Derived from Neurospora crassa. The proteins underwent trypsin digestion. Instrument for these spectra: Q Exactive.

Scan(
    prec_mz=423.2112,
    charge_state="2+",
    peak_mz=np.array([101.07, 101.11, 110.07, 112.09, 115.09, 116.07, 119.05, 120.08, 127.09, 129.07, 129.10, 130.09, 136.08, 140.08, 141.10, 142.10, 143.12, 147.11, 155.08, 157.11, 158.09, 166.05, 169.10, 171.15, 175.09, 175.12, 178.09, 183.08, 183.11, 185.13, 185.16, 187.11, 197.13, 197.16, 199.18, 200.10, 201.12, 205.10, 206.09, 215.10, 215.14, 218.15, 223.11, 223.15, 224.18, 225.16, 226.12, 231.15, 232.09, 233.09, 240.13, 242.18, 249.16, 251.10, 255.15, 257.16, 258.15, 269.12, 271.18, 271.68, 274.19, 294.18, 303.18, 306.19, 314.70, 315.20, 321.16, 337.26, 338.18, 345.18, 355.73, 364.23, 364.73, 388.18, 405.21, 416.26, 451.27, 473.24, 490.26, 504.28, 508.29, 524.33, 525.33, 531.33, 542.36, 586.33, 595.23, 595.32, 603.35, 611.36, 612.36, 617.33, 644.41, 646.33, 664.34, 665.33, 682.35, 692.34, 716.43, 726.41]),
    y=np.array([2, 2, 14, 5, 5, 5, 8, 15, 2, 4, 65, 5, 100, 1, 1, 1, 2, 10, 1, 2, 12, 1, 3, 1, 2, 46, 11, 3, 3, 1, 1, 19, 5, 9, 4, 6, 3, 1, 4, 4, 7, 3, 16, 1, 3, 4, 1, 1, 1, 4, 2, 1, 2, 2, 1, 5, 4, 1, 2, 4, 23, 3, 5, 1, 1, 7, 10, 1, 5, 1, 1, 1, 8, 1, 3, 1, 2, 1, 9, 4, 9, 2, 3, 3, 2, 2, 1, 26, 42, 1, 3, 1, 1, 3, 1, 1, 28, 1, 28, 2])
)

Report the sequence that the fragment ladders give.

Precursor: m/z 423.2112; charge: 2+; neutral mass: 844.408 Da.

The y series is read from the C-terminus and starts from water plus a proton (19.018):
y1 175.12: +156.10 = R
y2 338.18: +163.06 = Y
y3 451.27: +113.09 = L/I
y4 508.29: +57.02 = G
y5 595.32: +87.03 = S
y6 682.35: +87.03 = S
Last y ion to MH+: 163.07 = Y

Peptide match YSSGLYR; calc. mass 844.408 Da. The ladders do not distinguish L from I.

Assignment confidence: 99%
Ion assignments: y1 = 175.12; y2 = 338.18; y3 = 451.27; y4 = 508.29; y5 = 595.32; y6 = 682.35; b2 = 251.10; y1-H2O = 157.11; y1-NH3 = 158.09; y2-NH3 = 321.16; y6-H2O = 664.34; b2-H2O = 233.09; a2 = 223.11; int SSG = 232.09; int SGL-H2O = 240.13; int SGL = 258.15; int SSGL = 345.18; imm R-NH3 = 112.09; imm Y = 136.08